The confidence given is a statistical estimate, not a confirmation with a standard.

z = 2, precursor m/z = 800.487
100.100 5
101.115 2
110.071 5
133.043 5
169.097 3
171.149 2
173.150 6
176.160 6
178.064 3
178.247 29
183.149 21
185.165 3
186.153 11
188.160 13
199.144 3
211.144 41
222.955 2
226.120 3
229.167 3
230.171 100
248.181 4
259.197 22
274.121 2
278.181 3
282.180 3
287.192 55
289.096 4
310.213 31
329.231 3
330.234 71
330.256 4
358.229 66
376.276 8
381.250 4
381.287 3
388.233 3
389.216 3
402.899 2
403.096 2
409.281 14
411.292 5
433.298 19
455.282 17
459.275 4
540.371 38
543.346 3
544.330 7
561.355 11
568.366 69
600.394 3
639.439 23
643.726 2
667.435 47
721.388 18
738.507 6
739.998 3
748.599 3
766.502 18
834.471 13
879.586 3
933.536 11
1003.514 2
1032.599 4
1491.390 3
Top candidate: (+229.16)-GAPLVVIC(+57.02)QGK(+229.16)
Estimated confidence: near certain, 99%
Calculated monoisotopic mass: 1598.9584 Da | Backbone bonds with an ion: 10 of 10 | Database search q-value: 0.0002 | Order not shown by the fragments: none
Annotated peaks:
  133.043 C(cam) immonium
  169.097 internal AP
  171.149 internal VV-28
  183.149 internal PL-28
  199.144 internal VV
  211.144 internal PL
  230.171 whole tag
  259.197 a1
  274.121 internal IC(+57.02)
  282.180 internal APL
  287.192 b1
  289.096 internal C(+57.02)Q
  310.213 internal PLV
  330.234 a2
  358.229 b2
  376.276 y1
  381.250 internal APLV
  409.281 internal PLVV
  433.298 y2
  455.282 b3
  540.371 a4
  543.346 y3-18
  544.330 y3-17
  561.355 y3
  568.366 b4
  639.439 a5
  667.435 b5
  721.388 y4
  738.507 a6
  766.502 b6
  834.471 y5
  879.586 b7
  933.536 y6
  1032.599 y7

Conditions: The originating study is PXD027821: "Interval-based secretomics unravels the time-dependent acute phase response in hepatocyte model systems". Organism(s): Homo sapiens. Enzyme: trypsin. Source instrument: Q Exactive.